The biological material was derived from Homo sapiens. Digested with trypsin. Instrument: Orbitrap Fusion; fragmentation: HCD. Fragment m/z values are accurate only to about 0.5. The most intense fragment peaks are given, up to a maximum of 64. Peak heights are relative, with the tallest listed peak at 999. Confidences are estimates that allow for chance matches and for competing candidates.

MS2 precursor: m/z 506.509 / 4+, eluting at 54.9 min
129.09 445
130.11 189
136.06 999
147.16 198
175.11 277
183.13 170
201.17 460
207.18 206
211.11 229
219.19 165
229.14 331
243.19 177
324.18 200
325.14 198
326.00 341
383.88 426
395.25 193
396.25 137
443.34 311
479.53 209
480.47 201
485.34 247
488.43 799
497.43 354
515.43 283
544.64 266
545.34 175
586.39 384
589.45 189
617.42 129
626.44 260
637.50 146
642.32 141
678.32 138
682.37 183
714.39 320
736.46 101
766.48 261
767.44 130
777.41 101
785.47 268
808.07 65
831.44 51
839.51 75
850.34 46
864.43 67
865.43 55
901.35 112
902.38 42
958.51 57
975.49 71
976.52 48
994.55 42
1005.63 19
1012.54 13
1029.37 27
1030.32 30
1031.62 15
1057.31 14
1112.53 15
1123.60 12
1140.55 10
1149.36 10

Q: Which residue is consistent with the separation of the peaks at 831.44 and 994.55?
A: Subtraction gives 163.11, which matches the residue mass of tyrosine (Y) (163.06).

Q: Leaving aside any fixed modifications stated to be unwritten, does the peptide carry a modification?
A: No modifications to list.

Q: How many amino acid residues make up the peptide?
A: The peptide has 17 residues.

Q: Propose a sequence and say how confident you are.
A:
- AMREENGLKYIEEAIEK | 0.99

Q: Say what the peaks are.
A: 147.16 y1, 589.45 y5, 831.44 y7, 994.55 y8, 497.43 y8++, 488.43 b4, 617.42 b5, 901.35 b8, 1029.37 b9, 515.43 b9++, 626.44 b16+++, 129.09 y1-H2O, 175.11 a2, 136.06 imm Y, 902.38 b8 iso1

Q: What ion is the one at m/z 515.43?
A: m/z 515.43 is labelled b9++, which refers to the first 9 residues (AMREENGLK), charge 2+.